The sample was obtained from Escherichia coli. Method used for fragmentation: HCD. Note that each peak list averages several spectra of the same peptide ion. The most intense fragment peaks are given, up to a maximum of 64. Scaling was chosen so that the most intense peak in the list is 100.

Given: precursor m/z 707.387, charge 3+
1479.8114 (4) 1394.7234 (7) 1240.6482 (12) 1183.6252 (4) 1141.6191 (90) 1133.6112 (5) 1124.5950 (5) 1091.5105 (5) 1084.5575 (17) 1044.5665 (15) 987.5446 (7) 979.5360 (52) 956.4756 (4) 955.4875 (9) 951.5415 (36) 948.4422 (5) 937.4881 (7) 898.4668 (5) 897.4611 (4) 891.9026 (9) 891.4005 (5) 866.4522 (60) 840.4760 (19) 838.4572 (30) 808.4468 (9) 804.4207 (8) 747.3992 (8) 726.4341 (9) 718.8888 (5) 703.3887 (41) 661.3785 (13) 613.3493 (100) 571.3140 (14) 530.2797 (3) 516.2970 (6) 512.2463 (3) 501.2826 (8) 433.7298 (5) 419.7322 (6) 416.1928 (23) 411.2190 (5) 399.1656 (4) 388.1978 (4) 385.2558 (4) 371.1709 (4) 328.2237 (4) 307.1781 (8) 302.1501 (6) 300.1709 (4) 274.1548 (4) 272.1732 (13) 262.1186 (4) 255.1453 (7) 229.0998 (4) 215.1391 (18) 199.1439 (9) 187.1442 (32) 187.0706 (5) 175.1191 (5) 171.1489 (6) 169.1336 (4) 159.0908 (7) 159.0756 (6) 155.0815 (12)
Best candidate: IRAFTNYLPGFNIPMLPR 99%
Modified residues: none | Molecular formula: C100H154N26O23S | Calculated monoisotopic mass: 2119.1401 Da | Bonds covered: 12 of 17 | Protein's organism: Escherichia coli
Peak labels: y5 (613.3493) | y10 (1141.6191) | b7 (866.4522) | b8 (979.5360) | b6 (703.3887) | a8 (951.5415) | a7 (838.4572) | internal PGFN (416.1928) | y7 (840.4760) | y9 (1044.5665) | y10^2 (571.3140) | y2 (272.1732) | internal PG (155.0815) | y6 (726.4341) | y5^2 (307.1781) | y2-17 (255.1453) | y8 (987.5446) | b12 (1394.7234) | internal PGF (302.1501) | y4 (516.2970) | y10-17 (1124.5950) | b10 (1133.6112) | y1 (175.1191) | b7^2 (433.7298) | y3 (385.2558) | internal PM (229.0998) | internal FN (262.1186) | b9-17^2 (530.2797)